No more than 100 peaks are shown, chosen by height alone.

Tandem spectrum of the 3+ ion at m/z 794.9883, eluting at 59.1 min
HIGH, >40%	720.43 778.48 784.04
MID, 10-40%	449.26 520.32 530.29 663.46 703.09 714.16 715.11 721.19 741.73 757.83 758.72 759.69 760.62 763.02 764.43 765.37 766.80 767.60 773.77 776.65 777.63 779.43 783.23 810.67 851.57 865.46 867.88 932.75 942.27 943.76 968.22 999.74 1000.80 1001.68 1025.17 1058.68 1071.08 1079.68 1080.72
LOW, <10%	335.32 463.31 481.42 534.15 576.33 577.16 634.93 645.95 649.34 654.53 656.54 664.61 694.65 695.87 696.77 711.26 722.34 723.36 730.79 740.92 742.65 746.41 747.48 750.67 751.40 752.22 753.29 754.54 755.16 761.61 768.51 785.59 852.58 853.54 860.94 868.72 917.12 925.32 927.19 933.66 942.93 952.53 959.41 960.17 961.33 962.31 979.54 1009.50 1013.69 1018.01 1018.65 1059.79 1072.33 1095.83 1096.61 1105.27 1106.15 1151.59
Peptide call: RLLC(cam)NGDNDC(pam)GDQSDEANC(cam)R
Reliability: 85%
Other candidates: something unlisted (15%)
Theoretical neutral mass: 2381.9383 Da | Precursor error: +2.0 ppm | Bond coverage: 11 of 19 | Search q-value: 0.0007 | Protein: Complement component C8 beta chain (C8B, P07358) | Residues: 137-156 | Taxon: Homo sapiens | Observed mass: 2381.943 Da
Matched peaks:
y(3) 449.26
y(4) 520.32
y(10)++ 576.33
y(5) 649.34
y(11)++ 663.46
b(12)++ 703.09
y(12)++ 720.43
y(6) 764.43
b(13)++ 766.80
y(13)++ 777.63
b(14)++ 810.67
b(15)++ 867.88
b(16)++ 932.75
y(8)-H2O 961.33
b(17)++ 968.22
b(18)++ 1025.17

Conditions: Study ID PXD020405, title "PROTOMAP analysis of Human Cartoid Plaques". This sample is of Homo sapiens origin. Sample details: material: carotid atherosclerotic plaque tissue; clinical group: carotid atherosclerosis; method: SDS-PAGE in-gel tryptic digest, label-free LC-MS/MS; fraction: gel band 9. Peptides were generated by digestion with trypsin. Fragmentation technique: CID. Fragment masses are of low resolution, good to about 0.5 m/z.